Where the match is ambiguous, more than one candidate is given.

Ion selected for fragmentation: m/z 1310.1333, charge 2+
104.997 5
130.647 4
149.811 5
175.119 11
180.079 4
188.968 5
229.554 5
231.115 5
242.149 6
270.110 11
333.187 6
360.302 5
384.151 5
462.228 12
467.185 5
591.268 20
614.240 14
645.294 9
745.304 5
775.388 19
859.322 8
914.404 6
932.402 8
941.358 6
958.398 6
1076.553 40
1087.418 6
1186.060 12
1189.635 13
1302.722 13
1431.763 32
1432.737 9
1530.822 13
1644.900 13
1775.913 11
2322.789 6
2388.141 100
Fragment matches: y(1) +R 175.119; y(3) +GT 333.187; y(4) +E 462.228; y(5) +E 591.268; y(7) +AI 775.388; y(10) +STI 1076.553; y(11) +I 1189.635; y(12) +L 1302.722; y(13) +E 1431.763; y(14) +V 1530.822; y(16) +MN 1775.913; b(2) +VM 231.115; y(22)-H2O++ 1186.060; int(PGDN) 384.151; int(PGDNTE) 614.240
Matches:
  VMPGDNTEMNVELISTIAIEEGTR (high, 99%)
Modified residues: none | Elemental formula: C109H183N29O41S2 | Theoretical neutral mass: 2618.2568 Da | Precursor mass error: -1.8 ppm | Intensity explained: 49% | Bond coverage: 12 of 23 | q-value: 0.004 | Protein: Elongation factor Tu (tuf, P33166) | Residues: 353-376 | Organism: Bacillus subtilis | Neutral mass: 2618.252 Da

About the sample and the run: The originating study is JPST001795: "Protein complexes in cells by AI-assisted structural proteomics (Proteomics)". The biological source of the sample is Bacillus subtilis subsp. subtilis str. 168. Protein digestion was performed with trypsin. Note that the instrument was Q Exactive.